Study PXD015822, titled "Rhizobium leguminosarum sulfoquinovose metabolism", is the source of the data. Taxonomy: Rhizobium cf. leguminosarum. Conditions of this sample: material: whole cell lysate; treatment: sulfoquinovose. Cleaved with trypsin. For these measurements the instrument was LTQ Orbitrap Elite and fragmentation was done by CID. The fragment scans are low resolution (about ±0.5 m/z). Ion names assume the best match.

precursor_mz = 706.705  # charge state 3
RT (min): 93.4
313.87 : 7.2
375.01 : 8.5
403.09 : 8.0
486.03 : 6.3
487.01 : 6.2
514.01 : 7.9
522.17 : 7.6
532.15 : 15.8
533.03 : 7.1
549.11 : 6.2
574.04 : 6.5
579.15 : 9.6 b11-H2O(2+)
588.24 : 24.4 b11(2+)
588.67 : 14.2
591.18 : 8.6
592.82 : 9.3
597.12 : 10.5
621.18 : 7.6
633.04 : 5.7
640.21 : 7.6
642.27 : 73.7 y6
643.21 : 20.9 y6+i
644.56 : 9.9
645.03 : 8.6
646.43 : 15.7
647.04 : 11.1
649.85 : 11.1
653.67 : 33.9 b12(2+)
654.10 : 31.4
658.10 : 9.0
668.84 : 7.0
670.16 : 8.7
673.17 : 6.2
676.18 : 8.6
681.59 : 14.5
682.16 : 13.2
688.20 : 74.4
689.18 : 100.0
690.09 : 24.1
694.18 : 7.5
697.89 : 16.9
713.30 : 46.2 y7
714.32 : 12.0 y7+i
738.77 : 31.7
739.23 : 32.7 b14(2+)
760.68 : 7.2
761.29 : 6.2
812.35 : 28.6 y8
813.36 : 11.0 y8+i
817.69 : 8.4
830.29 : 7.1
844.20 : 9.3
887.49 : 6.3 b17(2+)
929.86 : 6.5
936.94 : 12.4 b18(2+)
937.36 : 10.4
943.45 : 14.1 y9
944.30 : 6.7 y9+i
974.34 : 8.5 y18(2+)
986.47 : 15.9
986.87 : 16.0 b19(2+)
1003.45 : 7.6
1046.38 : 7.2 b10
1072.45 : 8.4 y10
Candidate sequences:
* IGHPGAVDLWEMVAPEAVVK (confidence 99%)
Modifications: none
Elemental formula: C97H152N24O27S
Share of listed intensity explained: 37%
Backbone bonds with an ion: 9 of 19
Precursor neutral mass: 2117.093 Da